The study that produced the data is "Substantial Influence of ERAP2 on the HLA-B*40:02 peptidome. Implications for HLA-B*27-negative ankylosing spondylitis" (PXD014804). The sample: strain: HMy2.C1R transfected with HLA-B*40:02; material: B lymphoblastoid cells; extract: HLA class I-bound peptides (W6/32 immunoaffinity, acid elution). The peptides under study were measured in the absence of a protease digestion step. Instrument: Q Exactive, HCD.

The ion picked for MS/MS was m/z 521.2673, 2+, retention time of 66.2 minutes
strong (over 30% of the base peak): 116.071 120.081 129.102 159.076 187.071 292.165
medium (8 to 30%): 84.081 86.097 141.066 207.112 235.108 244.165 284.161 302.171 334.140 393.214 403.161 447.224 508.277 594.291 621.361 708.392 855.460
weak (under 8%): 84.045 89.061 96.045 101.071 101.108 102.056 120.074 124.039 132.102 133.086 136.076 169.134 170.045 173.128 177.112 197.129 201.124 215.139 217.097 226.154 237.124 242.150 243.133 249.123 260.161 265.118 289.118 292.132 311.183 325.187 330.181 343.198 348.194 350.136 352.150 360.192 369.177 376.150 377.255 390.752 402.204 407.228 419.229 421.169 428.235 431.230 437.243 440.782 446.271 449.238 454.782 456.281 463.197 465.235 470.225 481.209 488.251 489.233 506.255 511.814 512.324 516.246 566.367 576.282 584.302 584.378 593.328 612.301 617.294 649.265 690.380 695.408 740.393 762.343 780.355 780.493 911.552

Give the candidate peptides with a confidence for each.
GEFSITYKP - confident, 99%

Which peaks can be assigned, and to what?
mz,ion
84.045,immonium E-H2O
84.081,immonium K-NH3
86.097,immonium L/I
101.108,immonium K
102.056,immonium E
116.071,y1
120.081,immonium F
136.076,immonium Y
159.076,a2
173.128,internal-SI-CO
187.071,b2
197.129,internal-IT-H2O
201.124,internal-SI
207.112,internal-FS-CO
215.139,internal-IT
217.097,internal-FS-H2O
226.154,y2-H2O
235.108,internal-FS
237.124,internal-TY-CO
244.165,y2
265.118,internal-TY
284.161,internal-SIT-H2O
292.165,internal-YK
302.171,internal-SIT
311.183,y5++
330.181,internal-FSI-H2O
334.140,b3
348.194,internal-FSI
393.214,internal-TYK
403.161,b4-H2O
407.228,y3
419.229,y7-H2O++
421.169,b4
428.235,y7++
449.238,internal-FSIT
465.235,internal-SITY
508.277,y4
516.246,b5-H2O
617.294,b6-H2O
621.361,y5
690.380,y6-H2O
708.392,y6
780.355,b7-H2O
855.460,y7